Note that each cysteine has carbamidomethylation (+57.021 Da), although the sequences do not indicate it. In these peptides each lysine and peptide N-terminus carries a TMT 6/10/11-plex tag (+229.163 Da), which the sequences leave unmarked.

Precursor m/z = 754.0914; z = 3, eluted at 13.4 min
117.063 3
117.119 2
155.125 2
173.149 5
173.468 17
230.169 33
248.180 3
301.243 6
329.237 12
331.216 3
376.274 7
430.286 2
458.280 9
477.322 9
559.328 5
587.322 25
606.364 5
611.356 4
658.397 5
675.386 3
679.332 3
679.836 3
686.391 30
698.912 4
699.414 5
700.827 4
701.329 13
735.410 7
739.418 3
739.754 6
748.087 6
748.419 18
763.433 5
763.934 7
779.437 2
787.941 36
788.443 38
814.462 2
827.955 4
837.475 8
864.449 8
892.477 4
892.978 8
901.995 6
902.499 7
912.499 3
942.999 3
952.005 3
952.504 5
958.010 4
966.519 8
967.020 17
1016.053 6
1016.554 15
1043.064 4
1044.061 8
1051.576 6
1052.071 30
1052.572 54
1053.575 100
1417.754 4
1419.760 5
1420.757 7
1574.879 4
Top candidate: VEEVPQQKEEETK
Posterior probability: 99%
Monoisotopic mass: 2259.2567 Da | Precursor mass error: -1.9 ppm | Cleavages seen: 12 of 12 | From protein: Nascent polypeptide-associated complex subunit alpha (CTHT_0014480, G0S1Q9) | Location: 6-18 | Measured neutral mass: 2259.252 Da | Order not fixed by the main ion series: none
Ion assignments:
117.063 3 ?
117.119 2 ?
155.125 2 ?
173.149 5 ?
173.468 17 ?
230.169 33 whole tag
248.180 3 ?
301.243 6 a1
329.237 12 b1
331.216 3 ?
376.274 7 y1
430.286 2 a2
458.280 9 b2
477.322 9 y2
559.328 5 a3
587.322 25 b3
606.364 5 y3
611.356 4 y6++
658.397 5 a4
675.386 3 y7++
679.332 3 ?
679.836 3 ?
686.391 30 b4
698.912 4 b8++
699.414 5 b8++ 13C
700.827 4 ?
701.329 13 ?
735.410 7 y4
739.418 3 y8++
739.754 6 ?
748.087 6 precursor-H2O+++
748.419 18 precursor-NH3+++
763.433 5 b9++
763.934 7 b9++ 13C
779.437 2 ?
787.941 36 y9++
788.443 38 y9++ 13C
814.462 2 ?
827.955 4 b10++
837.475 8 y10++
864.449 8 y5
892.477 4 b11++
892.978 8 b11++ 13C
901.995 6 y11++
902.499 7 y11++ 13C
912.499 3 ?
942.999 3 b12++
952.005 3 ?
952.504 5 ?
958.010 4 y12-NH3++
966.519 8 y12++
967.020 17 y12++ 13C
1016.053 6 ?
1016.554 15 ?
1043.064 4 ?
1044.061 8 ?
1051.576 6 ?
1052.071 30 ?
1052.572 54 ?
1053.575 100 ?
1417.754 4 ?
1419.760 5 ?
1420.757 7 ?
1574.879 4 y9

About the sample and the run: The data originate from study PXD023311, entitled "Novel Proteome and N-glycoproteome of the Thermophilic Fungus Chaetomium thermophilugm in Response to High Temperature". This sample is of Thermochaetoides thermophila origin. The sample: strain: CGMCC 3.17990; material: mycelium; medium: CCM medium; time: 3 days growth; temperature: 30, 50 and 55 °C mixed in one TMT set; fraction: 2. Proteolysis was carried out with trypsin. Instrument: Q Exactive Plus (fragmentation by HCD).